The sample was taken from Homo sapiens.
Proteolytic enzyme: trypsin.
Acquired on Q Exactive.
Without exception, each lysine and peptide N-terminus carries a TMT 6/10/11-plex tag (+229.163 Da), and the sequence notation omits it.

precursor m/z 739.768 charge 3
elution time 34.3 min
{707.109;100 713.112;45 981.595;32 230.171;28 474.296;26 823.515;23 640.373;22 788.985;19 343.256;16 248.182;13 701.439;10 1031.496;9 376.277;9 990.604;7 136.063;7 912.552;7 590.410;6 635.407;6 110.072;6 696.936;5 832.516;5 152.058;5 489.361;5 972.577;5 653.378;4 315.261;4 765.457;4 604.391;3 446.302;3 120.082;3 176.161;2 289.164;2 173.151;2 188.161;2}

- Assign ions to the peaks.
  376.277 is y1 +K, 489.361 is y2 +L, 590.410 is y3 +T, 912.552 is y6 +GQH, 635.407 is y7++ +K, 343.256 is b1 +L, 474.296 is b2 +M, 653.378 is b7++, 823.515 is y11-H3PO4++, 640.373 is b4-H3PO4, 604.391 is b7-H3PO4++, 765.457 is b10-H3PO4++, 315.261 is a1, 446.302 is a2, 707.109 is precursor-H3PO4+++, 110.072 is imm(H), 230.171 is intact tag

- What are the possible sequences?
  LMPS(ph)PLKGQHTLK (99%)

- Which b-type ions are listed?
  b1, b2 and b7.

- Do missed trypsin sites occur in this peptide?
  Total missed: 1 (after K7).

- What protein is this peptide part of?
  Kinesin-like protein KIF18A (KIF18A, Q8NI77), residues 671 to 683.